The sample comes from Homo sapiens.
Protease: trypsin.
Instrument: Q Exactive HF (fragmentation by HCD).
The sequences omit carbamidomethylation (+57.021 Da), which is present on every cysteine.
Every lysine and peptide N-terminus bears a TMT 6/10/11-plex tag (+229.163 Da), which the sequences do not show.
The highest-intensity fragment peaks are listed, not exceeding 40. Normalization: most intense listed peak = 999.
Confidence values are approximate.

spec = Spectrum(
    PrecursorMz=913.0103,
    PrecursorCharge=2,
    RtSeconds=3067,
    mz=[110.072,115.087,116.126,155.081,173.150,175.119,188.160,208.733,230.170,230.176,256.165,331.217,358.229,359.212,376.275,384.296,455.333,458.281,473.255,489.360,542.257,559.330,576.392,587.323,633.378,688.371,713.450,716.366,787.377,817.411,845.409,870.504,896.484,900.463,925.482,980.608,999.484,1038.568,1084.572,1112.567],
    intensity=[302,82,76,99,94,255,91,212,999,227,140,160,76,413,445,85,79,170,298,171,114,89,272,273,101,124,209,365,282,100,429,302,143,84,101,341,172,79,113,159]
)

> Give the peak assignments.
y1 +K: 376.275
y2 +L: 489.360
y3 +S: 576.392
y4 +H: 713.450
y7 +PGI: 980.608
b1 +E: 359.212
b2 +V: 458.281
b3 +E: 587.323
b4 +E: 716.366
b5 +E: 845.409
b7 +PG: 999.484
b8 +I: 1112.567
a1: 331.217
a3: 559.330
a4: 688.371
a5: 817.411
a8: 1084.572
int(PG): 155.081
imm. H: 110.072
intact tag: 230.170

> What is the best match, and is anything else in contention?
EVEEEPGIHSLK
Match confidence: 99%
Probably co-isolated: QDAQDLYEAGEK (2+, m/z 912.97): b2 473.255, y4 633.378, b5 787.377, b6 900.463, y6 925.482, y7 1038.568